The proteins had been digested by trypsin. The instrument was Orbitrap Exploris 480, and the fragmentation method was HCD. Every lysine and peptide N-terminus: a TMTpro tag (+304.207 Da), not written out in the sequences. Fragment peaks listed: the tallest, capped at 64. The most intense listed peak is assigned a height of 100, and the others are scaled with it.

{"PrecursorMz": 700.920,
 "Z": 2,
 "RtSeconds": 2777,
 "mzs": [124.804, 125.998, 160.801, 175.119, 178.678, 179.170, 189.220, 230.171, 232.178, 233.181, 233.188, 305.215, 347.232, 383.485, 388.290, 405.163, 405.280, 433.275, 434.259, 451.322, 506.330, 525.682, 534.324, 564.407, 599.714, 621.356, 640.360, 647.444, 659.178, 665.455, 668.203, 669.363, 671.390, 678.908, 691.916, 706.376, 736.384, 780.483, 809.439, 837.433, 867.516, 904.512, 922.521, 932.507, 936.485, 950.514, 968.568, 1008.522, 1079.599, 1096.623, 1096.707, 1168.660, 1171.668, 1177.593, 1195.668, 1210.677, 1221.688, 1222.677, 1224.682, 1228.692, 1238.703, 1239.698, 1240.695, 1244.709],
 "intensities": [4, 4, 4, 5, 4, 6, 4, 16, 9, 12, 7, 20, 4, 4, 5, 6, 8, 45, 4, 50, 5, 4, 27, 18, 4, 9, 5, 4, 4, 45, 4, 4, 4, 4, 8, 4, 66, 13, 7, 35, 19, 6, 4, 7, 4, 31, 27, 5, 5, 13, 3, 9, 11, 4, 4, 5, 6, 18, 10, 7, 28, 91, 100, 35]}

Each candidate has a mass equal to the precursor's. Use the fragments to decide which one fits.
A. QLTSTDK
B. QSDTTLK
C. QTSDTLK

C; QTSDTLK. The b and y ions that match come to 4 for A, 8 for B and 13 for C.

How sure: confident
Ions assigned: 451.322 = y1 | 564.407 = y2 | 665.455 = y3 | 780.483 = y4 | 867.516 = y5 | 434.259 = y5²⁺ | 968.568 = y6 | 433.275 = b1 | 534.324 = b2 | 621.356 = b3 | 736.384 = b4 | 837.433 = b5 | 950.514 = b6 | 647.444 = y3-H2O | 932.507 = b6-H2O | 405.280 = a1 | 506.330 = a2 | 809.439 = a5 | 922.521 = a6 | 691.916 = p-H2O²⁺ | 405.163 = int(TSDT) | 305.215 = tag ion